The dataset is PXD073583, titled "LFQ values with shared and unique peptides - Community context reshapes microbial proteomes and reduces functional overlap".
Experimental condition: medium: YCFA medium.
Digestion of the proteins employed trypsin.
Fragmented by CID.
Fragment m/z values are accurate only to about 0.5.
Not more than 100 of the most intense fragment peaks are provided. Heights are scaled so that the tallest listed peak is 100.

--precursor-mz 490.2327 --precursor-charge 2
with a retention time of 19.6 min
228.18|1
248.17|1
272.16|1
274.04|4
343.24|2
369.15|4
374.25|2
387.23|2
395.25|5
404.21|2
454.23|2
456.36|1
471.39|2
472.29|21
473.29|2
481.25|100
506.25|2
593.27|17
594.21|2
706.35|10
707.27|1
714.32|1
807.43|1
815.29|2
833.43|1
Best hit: DGTLSEETK
Certainty: 99%
PTMs: none
Theoretical neutral mass: 978.4506 Da
Error: +0.3 ppm
Bond coverage: 4 of 8
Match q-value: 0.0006
Protein match: MutS domain V (SAMN02745229_01046, A0A1M5WK65)
Location: 233-241
Organism: Butyrivibrio fibrisolvens
Fragment annotation: 248.17 is y2, 274.04 is b3, 369.15 is b4-H2O, 387.23 is b4, 395.25 is y7-H2O++, 481.25 is p-H2O++, 506.25 is y4, 593.27 is y5, 594.21 is y5 iso1, 706.35 is y6, 707.27 is y6 iso1